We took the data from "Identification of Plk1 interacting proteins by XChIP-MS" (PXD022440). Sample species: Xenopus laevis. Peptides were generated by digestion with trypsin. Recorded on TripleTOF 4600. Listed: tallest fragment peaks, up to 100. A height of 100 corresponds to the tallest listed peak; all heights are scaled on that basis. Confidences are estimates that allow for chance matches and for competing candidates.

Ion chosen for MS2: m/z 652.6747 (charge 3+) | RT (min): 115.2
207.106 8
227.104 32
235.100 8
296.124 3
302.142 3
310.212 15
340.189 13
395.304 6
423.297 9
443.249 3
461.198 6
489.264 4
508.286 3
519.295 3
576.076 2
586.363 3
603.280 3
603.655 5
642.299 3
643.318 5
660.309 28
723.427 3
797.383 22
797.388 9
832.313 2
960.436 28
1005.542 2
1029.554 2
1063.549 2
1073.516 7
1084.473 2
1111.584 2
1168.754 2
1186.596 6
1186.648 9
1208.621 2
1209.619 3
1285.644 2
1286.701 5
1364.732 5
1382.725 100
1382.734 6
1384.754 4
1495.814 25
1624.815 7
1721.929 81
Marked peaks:
603.280 → y5
302.142 → y5^2+
660.309 → y6 +G
960.436 → y8 +YH
1073.516 → y9 +L
1186.596 → y10 +L
1285.644 → y11 +V
1382.725 → y12 +P
1495.814 → y13 +I
1624.815 → y14 +E
1721.929 → y15 +P
461.198 → b4
642.299 → y6-H2O
1364.732 → y12-H2O
227.104 → internal PE
310.212 → internal IPV
340.189 → internal PEI
423.297 → internal IPVL
586.363 → internal PVLLY
Sequences that fit:
1. FSPEIPVLLYHGNAQDR	99%
Molecular formula: C89H134N24O26 | Calculated monoisotopic mass: 1954.9901 Da | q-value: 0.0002 | Order not fixed by the main ion series: F1-S2, Y10-H11, N13-R17